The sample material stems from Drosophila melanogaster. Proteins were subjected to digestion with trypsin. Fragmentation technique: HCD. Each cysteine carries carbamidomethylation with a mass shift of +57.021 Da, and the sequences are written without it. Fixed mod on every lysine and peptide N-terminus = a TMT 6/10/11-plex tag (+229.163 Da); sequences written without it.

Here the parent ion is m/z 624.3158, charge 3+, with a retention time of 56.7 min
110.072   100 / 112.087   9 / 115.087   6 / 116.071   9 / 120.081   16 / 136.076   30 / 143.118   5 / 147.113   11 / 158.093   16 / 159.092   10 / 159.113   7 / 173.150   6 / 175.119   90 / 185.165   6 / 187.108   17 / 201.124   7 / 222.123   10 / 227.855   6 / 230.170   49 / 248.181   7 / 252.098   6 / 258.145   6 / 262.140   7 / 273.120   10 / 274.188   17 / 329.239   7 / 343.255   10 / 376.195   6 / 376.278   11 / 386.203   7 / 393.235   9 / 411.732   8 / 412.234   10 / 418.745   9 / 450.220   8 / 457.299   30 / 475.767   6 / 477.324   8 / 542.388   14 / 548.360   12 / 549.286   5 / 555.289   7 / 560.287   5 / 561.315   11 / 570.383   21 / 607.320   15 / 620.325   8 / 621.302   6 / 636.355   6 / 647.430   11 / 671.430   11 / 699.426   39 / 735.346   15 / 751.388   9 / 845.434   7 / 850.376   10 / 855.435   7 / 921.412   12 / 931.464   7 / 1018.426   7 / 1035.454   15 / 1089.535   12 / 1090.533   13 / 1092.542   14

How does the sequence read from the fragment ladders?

The precursor, m/z 624.3158 with charge state 3+, has neutral mass 1869.926 Da.

Start at 19.018 (water plus a proton) and follow the y series from the C-terminus:
y1 175.119: +156.101 = R
y2 274.188: +99.069 = V
y 621.302: +347.114 = a gap, not read here
y 735.346: +114.044 = N
y 850.376: +115.030 = D
y 921.412: +71.036 = A
y 1035.454: +114.042 = N
From the last y ion up to MH+: 835.48 = a gap, not read here

b ions in order from the N-terminus, measured from a proton (1.007):
b1 343.255: +342.248 = L/I with the terminal +229.16
b2 457.299: +114.044 = N
b3 570.383: +113.084 = L/I
b4 699.426: +129.043 = E

The complement of y 1035.454 lies 137.06 from b 699.426: H

So far the sequence reads LNLEHNADN{347.114}VR, with masses in place of the unread parts. I and L are not distinguished.

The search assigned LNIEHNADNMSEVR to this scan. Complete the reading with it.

MSE accounts for the 347.114 gap (calc. 347.115).
Peptide mass: 1869.921 Da (calculated).

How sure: 99%
Matched peaks:
110.072,immonium H
175.119,y1
230.170,intact tag
699.426,b4
457.299,b2
570.383,b3
274.188,y2
158.093,y1-NH3
735.346,y6
1035.454,y9
542.388,a3
921.412,y8
671.430,a4
850.376,y7
343.255,b1
112.087,immonium R-NH3
418.745,b5²⁺
386.203,y3-NH3
1018.426,y9-NH3
621.302,y5
475.767,b6²⁺
560.287,b8-NH3²⁺